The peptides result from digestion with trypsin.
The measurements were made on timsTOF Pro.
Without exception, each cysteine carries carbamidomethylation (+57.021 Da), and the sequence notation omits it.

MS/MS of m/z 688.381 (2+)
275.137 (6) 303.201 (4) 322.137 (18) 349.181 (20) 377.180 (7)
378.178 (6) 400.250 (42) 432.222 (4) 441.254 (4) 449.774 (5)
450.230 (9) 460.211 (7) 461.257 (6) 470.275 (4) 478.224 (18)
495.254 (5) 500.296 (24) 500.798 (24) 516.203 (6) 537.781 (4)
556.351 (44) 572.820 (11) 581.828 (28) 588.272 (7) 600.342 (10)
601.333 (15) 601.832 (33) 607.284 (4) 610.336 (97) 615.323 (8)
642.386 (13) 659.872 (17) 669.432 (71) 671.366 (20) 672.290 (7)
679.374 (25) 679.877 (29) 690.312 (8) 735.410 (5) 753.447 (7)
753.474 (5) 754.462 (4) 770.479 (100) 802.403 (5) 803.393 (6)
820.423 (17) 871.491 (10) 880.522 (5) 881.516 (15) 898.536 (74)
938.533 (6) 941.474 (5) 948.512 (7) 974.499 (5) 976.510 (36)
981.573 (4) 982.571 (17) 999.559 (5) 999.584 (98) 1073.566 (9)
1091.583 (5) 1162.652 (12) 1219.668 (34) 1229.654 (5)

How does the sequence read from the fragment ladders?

Precursor record: m/z 688.381 | charge 2+ | neutral mass 1374.747 Da.

With water plus a proton (19.018) as the starting point, the y ladder from the C-terminus reads:
y? 303.201: +284.183 = a gap that could be K + R
y? 400.250: +97.049 = P
y? 556.351: +156.101 = R
y? 669.432: +113.081 = L/I
y? 770.479: +101.047 = T
y? 898.536: +128.057 = Q
y? 999.584: +101.048 = T
y? 1162.652: +163.068 = Y
y? 1219.668: +57.016 = G
End of the y ladder to MH+: 156.09 = a gap that could be R, or G + V

b series from the N-terminal end, starting value H+ (1.007):
b? 377.180: +376.173 = a gap that this step does not resolve
b? 478.224: +101.044 = T
b? 820.423: +342.199 = a gap that could be R + W
b? 976.510: +156.087 = R
b? 1073.566: +97.056 = P
b? 1229.654: +156.088 = a gap that could be R, or G + V
What is left from the last b ion to MH+ less water: 128.09 = K

What the steps support is <156.09>GYTQTLRP<156.088>K; they leave the rest open. L = Leu or Ile.

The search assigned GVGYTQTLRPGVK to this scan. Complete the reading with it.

GV accounts for the 156.09 gap (calc. 156.090).
GV accounts for the 156.088 gap (calc. 156.090).
Calculated mass 1374.762 Da; observed 1374.747 Da.

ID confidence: 99%
Fragment ions: y3 303.201, internal-GYT 322.137, a4 349.181, b4 377.180, y4 400.250, y8-17(2+) 441.254, y8(2+) 449.774, a5 450.230, b5-18 460.211, b5 478.224, y9(2+) 500.296, y9(2+) isotope 500.798, y5 556.351, y10-18(2+) 572.820, y10(2+) 581.828, b6-18 588.272, y11-18(2+) 601.333, y11-17(2+) 601.832, y11(2+) 610.336, b12(2+) 615.323, y12(2+) 659.872, y6 669.432, prec-18(2+) 679.374, prec-17(2+) 679.877, b7-17 690.312, y7-17 753.447, y7 770.479, b8-18 802.403, b8-17 803.393, b8 820.423, y8-18 880.522, y8-17 881.516, y8 898.536, a9 948.512, b9 976.510, y9-18 981.573, y9-17 982.571, y9 999.584, b10 1073.566, y10 1162.652, y11 1219.668, b12 1229.654